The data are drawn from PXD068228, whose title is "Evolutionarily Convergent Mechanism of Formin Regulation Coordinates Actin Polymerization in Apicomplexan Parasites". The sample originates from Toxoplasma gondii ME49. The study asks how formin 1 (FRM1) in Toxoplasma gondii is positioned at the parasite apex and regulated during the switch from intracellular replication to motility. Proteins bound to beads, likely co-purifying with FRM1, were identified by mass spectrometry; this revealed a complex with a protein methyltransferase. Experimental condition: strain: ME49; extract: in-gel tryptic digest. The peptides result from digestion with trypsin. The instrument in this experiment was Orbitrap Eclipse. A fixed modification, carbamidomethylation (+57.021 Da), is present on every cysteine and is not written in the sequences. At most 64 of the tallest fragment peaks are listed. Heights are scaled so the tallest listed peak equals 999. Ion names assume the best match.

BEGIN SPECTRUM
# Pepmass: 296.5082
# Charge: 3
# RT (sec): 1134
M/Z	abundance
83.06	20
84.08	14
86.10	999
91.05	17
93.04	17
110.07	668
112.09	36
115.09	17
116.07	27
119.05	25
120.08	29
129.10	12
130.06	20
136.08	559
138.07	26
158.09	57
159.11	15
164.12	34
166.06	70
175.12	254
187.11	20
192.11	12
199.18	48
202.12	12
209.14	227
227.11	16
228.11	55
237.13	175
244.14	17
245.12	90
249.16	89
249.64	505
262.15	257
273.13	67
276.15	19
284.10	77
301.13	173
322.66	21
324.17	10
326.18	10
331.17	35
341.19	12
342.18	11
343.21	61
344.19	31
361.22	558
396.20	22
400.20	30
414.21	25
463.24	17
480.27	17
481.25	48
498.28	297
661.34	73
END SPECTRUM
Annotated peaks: 175.12 is y1; 262.15 is y2; 361.22 is y3; 498.28 is y4; 249.64 is y4 2+; 661.34 is y5; 331.17 is y5 2+; 158.09 is y1-NH3; 244.14 is y2-H2O; 245.12 is y2-NH3; 343.21 is y3-H2O; 344.19 is y3-NH3; 480.27 is y4-H2O; 481.25 is y4-NH3; 322.66 is y5-NH3 2+; 199.18 is a2; 159.11 is internal VS-CO; 187.11 is internal VS; 209.14 is internal HV-CO; 237.13 is internal HV; 273.13 is internal YH-CO; 301.13 is internal YH; 324.17 is internal HVS; 400.20 is internal YHV; 414.21 is internal LYH; 86.10 is immonium L/I; 110.07 is immonium H; 112.09 is immonium R-NH3; 136.08 is immonium Y
Match: LLYHVSR
Chance of being right: 99%
Modifications: none | Mass error: +0.3 ppm | Share of listed intensity explained: 89% | Protein match: Uncharacterized protein (TGME49_309600, A0A125YR84) | Taxon: Toxoplasma gondii | Measured neutral mass: 886.503 Da